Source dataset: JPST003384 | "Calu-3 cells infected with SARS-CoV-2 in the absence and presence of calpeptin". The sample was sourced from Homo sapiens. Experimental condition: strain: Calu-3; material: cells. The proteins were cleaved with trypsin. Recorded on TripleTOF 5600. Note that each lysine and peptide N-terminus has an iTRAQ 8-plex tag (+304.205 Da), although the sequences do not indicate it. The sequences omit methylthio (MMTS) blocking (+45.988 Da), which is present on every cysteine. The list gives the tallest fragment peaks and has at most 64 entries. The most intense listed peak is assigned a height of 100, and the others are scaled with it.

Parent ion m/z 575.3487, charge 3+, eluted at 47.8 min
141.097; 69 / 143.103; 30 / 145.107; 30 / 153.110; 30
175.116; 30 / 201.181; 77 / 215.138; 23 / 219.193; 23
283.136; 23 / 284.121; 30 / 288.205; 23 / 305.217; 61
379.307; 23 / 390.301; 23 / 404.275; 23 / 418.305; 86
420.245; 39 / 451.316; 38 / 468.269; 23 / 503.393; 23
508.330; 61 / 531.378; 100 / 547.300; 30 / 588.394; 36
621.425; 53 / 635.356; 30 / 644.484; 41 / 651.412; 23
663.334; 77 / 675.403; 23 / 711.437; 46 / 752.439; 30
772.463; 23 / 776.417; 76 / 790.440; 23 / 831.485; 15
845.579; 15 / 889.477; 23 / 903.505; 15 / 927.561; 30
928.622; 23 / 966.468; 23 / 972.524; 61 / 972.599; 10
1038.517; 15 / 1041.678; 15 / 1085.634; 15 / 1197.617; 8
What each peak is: b1 at 420.245; y1 at 451.316; y2 at 508.330; y3 at 621.425; b3 at 663.334; b4 at 776.417; b5 at 889.477; b6-H2O at 972.524; b7-H2O at 1085.634
Peptide: DQDLITIIGK (0.98)
PTMs: only the fixed ones; Theoretical neutral mass: 1723.0341 Da; Intensity explained: 27%; Backbone bonds with an ion: 7 of 9; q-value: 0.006; Protein: Vigilin (HDLBP, Q00341); Organism: Homo sapiens; Measured neutral mass: 1723.024 Da; Order not shown by the fragments: Q2-D3, T6-I7